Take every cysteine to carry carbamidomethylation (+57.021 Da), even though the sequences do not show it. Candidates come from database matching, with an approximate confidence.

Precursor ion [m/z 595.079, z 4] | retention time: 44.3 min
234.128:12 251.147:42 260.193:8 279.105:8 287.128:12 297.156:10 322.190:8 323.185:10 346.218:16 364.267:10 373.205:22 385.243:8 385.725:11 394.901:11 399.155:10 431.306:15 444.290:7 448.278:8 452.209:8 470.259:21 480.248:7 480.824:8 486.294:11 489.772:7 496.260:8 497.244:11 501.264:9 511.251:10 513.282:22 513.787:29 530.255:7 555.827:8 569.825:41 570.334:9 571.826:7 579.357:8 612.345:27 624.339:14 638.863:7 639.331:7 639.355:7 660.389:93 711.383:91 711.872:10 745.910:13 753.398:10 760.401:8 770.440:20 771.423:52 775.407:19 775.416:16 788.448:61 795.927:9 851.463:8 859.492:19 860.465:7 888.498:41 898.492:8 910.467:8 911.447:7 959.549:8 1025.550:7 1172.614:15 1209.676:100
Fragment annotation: 260.19 (y2), 660.39 (y6), 788.45 (y7), 859.49 (y8), 251.15 (b2), 612.35 (b5), 775.42 (b6), 888.50 (b7), 1025.55 (b8), 513.28 (b8++), 569.83 (b9++), 1209.68 (b10), 711.38 (b12++), 322.19 (y6-NH3++), 770.44 (y7-H2O), 771.42 (y7-NH3), 385.73 (y7-H2O++), 470.26 (y9-NH3++), 346.22 (b3-H2O), 297.16 (int(PAQ))
Best match: HILFTYLHLAPDPAQTEGLLK - secure, 99%
Formula: C112H173N27O30; Theoretical neutral mass: 2376.2842 Da; Share of listed intensity explained: 61%; Source protein: Alanine dehydrogenase (CCNA_03689, A0A0H3CC84); Position in protein: 89-109; Species: Caulobacter vibrioides; Precursor neutral mass: 2376.287 Da

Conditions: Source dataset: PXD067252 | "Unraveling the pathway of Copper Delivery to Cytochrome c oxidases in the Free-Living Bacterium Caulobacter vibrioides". The sample originates from Caulobacter vibrioides NA1000. Recorded for this sample: strain: NA1000; material: whole cells. Enzyme: trypsin. MS/MS acquired on timsTOF Pro.